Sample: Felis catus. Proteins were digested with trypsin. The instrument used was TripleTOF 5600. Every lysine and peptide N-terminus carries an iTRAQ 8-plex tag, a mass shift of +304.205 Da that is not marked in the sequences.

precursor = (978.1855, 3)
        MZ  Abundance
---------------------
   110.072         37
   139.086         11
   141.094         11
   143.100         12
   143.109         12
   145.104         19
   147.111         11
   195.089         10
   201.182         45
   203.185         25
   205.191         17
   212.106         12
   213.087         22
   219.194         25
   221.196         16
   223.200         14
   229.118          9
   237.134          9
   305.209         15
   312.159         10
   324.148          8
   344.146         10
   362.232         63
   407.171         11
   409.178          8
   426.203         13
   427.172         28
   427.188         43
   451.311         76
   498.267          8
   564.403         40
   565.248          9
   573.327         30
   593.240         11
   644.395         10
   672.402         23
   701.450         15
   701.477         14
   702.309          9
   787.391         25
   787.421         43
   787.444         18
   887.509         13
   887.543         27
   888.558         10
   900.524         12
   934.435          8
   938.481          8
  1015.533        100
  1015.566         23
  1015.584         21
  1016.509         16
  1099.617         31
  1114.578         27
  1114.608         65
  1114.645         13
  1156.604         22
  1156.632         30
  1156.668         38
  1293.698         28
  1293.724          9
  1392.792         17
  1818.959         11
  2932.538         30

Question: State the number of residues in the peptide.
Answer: 21 residues.

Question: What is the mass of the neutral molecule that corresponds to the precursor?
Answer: Evaluating 3 × (m/z − 1.00728) gives 2931.535 Da.

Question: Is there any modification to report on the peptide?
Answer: None.

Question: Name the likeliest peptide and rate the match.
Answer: {"GPNVDIDVPDVDVHGPDWHLK": 0.99}

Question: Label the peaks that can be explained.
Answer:
mz,ion
451.311,y1
564.403,y2
701.450,y3
887.543,y4
1099.617,y6
1156.632,y7
1293.698,y8
1392.792,y9
1818.959,y13
362.232,b1
573.327,b3
672.402,b4
787.421,b5
900.524,b6
1015.533,b7
1114.608,b8
2932.538,prec
195.089,int. HG
213.087,int. PD
229.118,int. DI
237.134,int. VH
344.146,int. DID
110.072,immonium H

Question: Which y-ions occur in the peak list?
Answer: y1, y2, y3, y4, y6, y7, y8, y9 and y13.

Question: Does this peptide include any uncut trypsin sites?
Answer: None.